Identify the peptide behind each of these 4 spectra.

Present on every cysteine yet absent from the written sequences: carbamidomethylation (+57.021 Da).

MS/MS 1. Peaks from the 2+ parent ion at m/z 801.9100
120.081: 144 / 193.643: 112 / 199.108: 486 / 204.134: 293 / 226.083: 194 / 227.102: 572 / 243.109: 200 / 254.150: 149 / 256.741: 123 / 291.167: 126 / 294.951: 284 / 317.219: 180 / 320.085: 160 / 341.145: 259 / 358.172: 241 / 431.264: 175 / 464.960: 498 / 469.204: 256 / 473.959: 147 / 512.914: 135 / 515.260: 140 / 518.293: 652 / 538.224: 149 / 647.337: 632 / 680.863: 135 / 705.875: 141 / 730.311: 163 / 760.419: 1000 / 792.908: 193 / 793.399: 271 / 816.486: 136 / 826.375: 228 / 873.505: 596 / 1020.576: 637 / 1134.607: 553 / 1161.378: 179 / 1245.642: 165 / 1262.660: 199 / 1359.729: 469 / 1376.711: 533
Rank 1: PENQNFLLESNLGK, 99%
Fragment assignments:
imm(F): 120.08
a2: 199.11
y2: 204.13
b2: 227.10
int NQ: 243.11
y3: 317.22
b3: 341.15
y4: 431.26
b4: 469.20
y5: 518.29
y6: 647.34
b6: 730.31
y7: 760.42
precursor-18^2+: 792.91
precursor-17^2+: 793.40
b7-17: 826.38
y8: 873.51
y9: 1020.58
y10: 1134.61
y11-17: 1245.64
y11: 1262.66
y12: 1376.71

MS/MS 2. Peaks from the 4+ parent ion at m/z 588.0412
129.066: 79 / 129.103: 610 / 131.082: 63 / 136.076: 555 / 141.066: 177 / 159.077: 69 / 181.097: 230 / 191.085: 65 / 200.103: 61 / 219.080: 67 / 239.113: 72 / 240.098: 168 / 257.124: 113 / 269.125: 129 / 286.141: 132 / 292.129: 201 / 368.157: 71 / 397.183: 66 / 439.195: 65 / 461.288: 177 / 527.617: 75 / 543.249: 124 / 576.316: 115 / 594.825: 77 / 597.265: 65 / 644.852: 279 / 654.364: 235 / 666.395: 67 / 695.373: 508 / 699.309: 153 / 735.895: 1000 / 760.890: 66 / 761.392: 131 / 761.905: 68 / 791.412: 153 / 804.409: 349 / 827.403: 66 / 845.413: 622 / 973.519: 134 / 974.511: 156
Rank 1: GTQQQAQSMTTTIKPGDDWKK, 99%
Fragment assignments:
y1-18: 129.10
a2: 131.08
b2-18: 141.07
b2: 159.08
b3-18: 269.13
b4-18: 397.18
y3: 461.29
b5: 543.25
y4: 576.32
b6-17: 597.27
y11^2+: 644.85
y12^2+: 695.37
int PGDDWK: 699.31
y13^2+: 760.89
y14^2+: 804.41
y7-18: 827.40
y7: 845.41
y8: 973.52

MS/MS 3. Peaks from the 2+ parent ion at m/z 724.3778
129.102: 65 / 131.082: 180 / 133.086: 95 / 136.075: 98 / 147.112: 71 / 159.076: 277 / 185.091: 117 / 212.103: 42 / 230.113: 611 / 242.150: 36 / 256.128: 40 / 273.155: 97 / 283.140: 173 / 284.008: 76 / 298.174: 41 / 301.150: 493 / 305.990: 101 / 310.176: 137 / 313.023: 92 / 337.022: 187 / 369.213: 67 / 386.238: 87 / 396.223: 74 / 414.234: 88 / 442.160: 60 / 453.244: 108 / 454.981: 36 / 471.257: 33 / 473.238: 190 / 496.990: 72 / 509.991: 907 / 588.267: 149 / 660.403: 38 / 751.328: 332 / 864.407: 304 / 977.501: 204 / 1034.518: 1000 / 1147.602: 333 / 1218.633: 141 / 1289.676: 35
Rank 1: SAAALGLLYDYYK, 99%
Fragment assignments:
y1-18: 129.10
a2: 131.08
imm(Y): 136.08
y1: 147.11
b2: 159.08
b3-18: 212.10
b3: 230.11
int ALG: 242.15
a4: 273.16
b4-18: 283.14
b4: 301.15
y2: 310.18
a5: 386.24
b5-18: 396.22
b5: 414.23
int YDY: 442.16
b6-18: 453.24
b6: 471.26
y3: 473.24
y4: 588.27
y5: 751.33
y6: 864.41
y7: 977.50
y8: 1034.52
y9: 1147.60
y10: 1218.63
y11: 1289.68

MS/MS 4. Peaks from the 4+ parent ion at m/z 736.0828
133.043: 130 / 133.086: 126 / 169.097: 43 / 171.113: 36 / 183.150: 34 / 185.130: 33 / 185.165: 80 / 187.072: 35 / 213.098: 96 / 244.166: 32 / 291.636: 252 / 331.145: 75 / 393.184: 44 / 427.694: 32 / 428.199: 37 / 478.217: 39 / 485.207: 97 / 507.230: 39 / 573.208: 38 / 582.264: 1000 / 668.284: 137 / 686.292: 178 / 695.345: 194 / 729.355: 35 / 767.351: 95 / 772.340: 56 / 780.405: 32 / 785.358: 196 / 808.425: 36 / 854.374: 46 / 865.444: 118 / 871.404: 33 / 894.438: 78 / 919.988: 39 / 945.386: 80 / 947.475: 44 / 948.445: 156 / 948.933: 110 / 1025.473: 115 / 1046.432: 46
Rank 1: CGPGGGSLVCTPASCGLGEVCGLLPSGQHG, 90%
Fragment assignments:
a1: 133.04
int PA: 169.10
int GL: 171.11
int GE: 187.07
y2: 213.10
y6^2+: 291.64
int CGL: 331.15
y5: 485.21
int PSGQH: 507.23
b7: 573.21
y6: 582.26
b8-18: 668.28
b8: 686.29
y7: 695.35
b9-18: 767.35
b9: 785.36
y8: 808.43
y9: 865.44
b10: 945.39
y19^2+: 948.45
y10: 1025.47
b11: 1046.43

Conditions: Species: Homo sapiens. Fragmentation by HCD.